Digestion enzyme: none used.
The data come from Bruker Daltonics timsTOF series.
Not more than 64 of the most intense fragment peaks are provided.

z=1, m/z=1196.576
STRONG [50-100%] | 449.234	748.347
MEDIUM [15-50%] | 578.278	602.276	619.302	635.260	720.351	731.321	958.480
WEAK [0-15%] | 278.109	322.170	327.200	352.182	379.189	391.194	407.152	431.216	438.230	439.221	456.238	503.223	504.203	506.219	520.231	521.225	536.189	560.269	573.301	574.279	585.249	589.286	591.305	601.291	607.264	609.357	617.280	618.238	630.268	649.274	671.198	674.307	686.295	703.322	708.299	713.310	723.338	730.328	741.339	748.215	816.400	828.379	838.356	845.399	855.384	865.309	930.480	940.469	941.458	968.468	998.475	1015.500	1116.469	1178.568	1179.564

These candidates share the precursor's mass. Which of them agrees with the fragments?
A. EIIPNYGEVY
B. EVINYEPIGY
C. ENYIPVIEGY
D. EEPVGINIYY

Candidate B, EVINYEPIGY. Matched b and y ion counts: 2 for A, 12 for B, 5 for C and 1 for D.

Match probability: 0.99
Peaks accounted for: {"278.11": "internal NY", "327.20": "internal VIN", "352.18": "y3", "391.19": "internal INY", "407.15": "internal NYE", "449.23": "y4", "456.24": "b4", "504.20": "internal NYEP", "520.23": "internal INYE", "560.27": "y5-H2O", "578.28": "y5", "591.31": "a5", "601.29": "b5-H2O", "602.28": "b5-NH3", "619.30": "b5", "720.35": "a6", "723.34": "y6-H2O", "730.33": "b6-H2O", "731.32": "b6-NH3", "741.34": "y6", "748.35": "b6", "828.38": "b7-NH3", "838.36": "y7-NH3", "845.40": "b7", "855.38": "y7", "930.48": "a8", "940.47": "b8-H2O", "941.46": "b8-NH3", "958.48": "b8", "968.47": "y8", "998.48": "b9-NH3", "1015.50": "b9", "1178.57": "precursor-H2O", "1179.56": "precursor-NH3"}